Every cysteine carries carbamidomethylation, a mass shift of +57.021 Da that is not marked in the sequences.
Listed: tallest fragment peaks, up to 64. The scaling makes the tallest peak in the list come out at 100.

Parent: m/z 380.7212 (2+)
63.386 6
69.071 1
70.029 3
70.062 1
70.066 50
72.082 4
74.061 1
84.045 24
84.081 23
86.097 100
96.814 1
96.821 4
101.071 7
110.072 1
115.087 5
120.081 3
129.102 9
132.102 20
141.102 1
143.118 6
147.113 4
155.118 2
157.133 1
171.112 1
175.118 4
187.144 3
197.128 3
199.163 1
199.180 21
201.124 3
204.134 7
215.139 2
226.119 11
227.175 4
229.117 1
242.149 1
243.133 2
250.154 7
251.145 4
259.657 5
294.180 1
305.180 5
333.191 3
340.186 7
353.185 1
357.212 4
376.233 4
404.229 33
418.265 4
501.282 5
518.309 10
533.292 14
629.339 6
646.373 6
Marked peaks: 70.066 = imm P, 84.045 = imm Q-NH3, 84.081 = imm K-NH3, 86.097 = imm L/I, 101.071 = imm Q, 120.081 = imm F, 132.102 = y1, 226.119 = PQ internal, 242.149 = y2-H2O, 243.133 = y2-NH3, 251.145 = b5 2+, 333.191 = b3, 340.186 = y3-NH3, 357.212 = y3, 376.233 = a4, 404.229 = b4, 501.282 = b5, 629.339 = b6
Sequence: KFGAPQI (moderate, 70%)

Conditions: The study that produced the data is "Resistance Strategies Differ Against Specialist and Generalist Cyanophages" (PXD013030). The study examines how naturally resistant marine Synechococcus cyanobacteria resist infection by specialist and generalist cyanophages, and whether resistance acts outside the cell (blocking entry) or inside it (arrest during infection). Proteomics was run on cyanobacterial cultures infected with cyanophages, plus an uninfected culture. Sample conditions: organism: Synechococcus; treatment: uninfected. Protein cleavage by trypsin. How were the spectra acquired? On Q Exactive, using HCD.